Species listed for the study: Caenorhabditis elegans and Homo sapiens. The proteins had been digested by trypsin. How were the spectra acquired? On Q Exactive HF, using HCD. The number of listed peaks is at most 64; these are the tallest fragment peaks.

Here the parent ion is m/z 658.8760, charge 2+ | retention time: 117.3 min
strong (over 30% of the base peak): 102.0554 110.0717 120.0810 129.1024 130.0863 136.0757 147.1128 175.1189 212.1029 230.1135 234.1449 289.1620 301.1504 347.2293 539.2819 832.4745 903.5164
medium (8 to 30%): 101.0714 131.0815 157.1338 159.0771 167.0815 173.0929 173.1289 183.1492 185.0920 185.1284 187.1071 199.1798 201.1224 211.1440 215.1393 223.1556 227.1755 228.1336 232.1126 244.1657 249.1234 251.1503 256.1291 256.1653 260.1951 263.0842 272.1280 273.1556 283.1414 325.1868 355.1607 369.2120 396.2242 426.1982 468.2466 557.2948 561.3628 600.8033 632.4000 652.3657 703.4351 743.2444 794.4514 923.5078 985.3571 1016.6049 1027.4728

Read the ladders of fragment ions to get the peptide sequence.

Precursor neutral mass is 1315.737 Da (m/z 658.8760, charge state 2+).

y ladder from the C-terminus, baseline water + proton = 19.018:
y1 147.1128: +128.0950 = K
y2 234.1449: +87.0321 = S
y3 347.2293: +113.0844 = L/I
y5 561.3628: +214.1335 = a gap that fits L/I + T (order open)
y6 632.4000: +71.0372 = A
y7 703.4351: +71.0351 = A
y8 832.4745: +129.0394 = E
y9 903.5164: +71.0419 = A
y10 1016.6049: +113.0885 = L/I
From the last y ion to the intact peptide (MH+): 300.14 = a gap that fits H + Y, or N + W (order open)

Start at 1.007 (a proton) and follow the b series from the N-terminus:
b2 159.0771: +158.0698 = a gap that fits A + S, or G + T (order open)
b3 230.1135: +71.0364 = A
b4 301.1504: +71.0369 = A

Partial sequence: (158.0698 Da)AALAEAA(214.1335 Da)LSK. I and L are not distinguished.

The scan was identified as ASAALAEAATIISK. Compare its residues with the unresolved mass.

AS weighs 158.069, for the gap of 158.0698.
TI weighs 214.132, for the gap of 214.1335.
The whole peptide comes to 1315.735 Da, against 1315.737 measured.

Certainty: very strong
Fragment assignments:
mz,ion
102.06,immonium E
129.10,y1-H2O
130.09,y1-NH3
131.08,a2
147.11,y1
159.08,b2
212.10,b3-H2O
230.11,b3
234.14,y2
256.17,internal-AAL
273.16,a4
283.14,b4-H2O
301.15,b4
347.23,y3
396.22,b5-H2O
561.36,y5
632.40,y6
703.44,y7
832.47,y8
903.52,y9
1016.60,y10